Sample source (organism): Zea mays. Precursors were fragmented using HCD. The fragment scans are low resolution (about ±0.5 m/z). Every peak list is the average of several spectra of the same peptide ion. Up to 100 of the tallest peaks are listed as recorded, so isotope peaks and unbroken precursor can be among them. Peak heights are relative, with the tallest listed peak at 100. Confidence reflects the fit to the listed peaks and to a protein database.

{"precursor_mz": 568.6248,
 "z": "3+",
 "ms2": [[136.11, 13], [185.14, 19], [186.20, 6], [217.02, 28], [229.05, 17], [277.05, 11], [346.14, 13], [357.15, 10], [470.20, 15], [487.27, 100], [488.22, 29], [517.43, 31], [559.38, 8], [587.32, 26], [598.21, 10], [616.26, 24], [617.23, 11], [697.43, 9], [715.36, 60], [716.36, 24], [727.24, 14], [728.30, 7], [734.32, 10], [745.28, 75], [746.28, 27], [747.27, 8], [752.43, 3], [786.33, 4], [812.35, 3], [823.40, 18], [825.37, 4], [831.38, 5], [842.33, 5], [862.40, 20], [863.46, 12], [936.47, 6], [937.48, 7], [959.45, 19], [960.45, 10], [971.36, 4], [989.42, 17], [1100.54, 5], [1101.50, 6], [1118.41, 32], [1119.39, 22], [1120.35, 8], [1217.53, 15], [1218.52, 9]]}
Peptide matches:
1) KDDGTVEPFEVIGAAR (confidence 90%)
Modifications: none; Chemical formula: C74H118N20O26; Theoretical neutral mass: 1702.8526 Da
Assigned peaks: 487.27 (y5) | 715.36 (y7) | 862.40 (y8) | 959.45 (y9) | 616.26 (b6) | 745.28 (b7) | 842.33 (b8) | 989.42 (b9) | 1118.41 (b10) | 1217.53 (b11) | 229.05 (y2-NH3) | 357.15 (y4-NH3) | 470.20 (y5-NH3) | 697.43 (y7-H2O) | 598.21 (b6-H2O) | 727.24 (b7-H2O) | 825.37 (b8-NH3) | 971.36 (b9-H2O) | 1100.54 (b10-H2O) | 1101.50 (b10-NH3) | 488.22 (y5 isotope) | 617.23 (b6 isotope) | 716.36 (y7 isotope) | 746.28 (b7 isotope) | 863.46 (y8 isotope) | 960.45 (y9 isotope) | 1119.39 (b10 isotope) | 1218.52 (b11 isotope)